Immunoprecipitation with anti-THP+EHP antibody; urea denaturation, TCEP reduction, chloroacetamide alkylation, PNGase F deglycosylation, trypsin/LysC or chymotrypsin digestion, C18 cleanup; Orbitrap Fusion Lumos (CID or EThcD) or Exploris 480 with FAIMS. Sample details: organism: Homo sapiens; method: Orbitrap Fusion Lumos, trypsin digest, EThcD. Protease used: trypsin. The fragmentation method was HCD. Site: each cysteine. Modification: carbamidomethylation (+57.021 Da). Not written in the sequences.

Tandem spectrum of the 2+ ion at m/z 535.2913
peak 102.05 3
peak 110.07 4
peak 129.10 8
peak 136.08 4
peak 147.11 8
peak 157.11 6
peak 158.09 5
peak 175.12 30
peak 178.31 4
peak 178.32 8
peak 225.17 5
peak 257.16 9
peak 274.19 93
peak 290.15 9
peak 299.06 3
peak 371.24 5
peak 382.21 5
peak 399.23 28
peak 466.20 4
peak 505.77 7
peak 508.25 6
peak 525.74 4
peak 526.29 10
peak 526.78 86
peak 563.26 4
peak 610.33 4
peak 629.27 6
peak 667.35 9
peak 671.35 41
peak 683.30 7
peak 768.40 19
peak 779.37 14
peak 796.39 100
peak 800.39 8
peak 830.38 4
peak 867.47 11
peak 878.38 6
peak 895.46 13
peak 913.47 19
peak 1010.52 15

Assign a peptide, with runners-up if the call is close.
RLEPNGEVR
Match confidence: 0.99
Close rivals: none

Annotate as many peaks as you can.
796.39: b7; 274.19: y2; 526.78: prec-NH3++; 671.35: y6; 175.12: y1; 399.23: b3; 913.47: y8; 768.40: a7; 779.37: b7-NH3; 895.46: b8; 867.47: a8; 526.29: prec-H2O++; 667.35: b6; 257.16: y2-NH3; 800.39: y7; 157.11: y1-H2O; 158.09: y1-NH3; 382.21: b3-NH3; 371.24: a3; 610.33: b5; 102.05: immonium E

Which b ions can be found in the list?
b3, b5, b6, b7 and b8.

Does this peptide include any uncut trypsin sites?
The sequence shows 1: after R1.

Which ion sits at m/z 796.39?
Ion: b7. m/z: 796.39. Corresponds to the first 7 residues (RLEPNGE), charge 1+.

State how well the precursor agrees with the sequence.
The computed m/z is 535.2911; the error is therefore +0.4 ppm.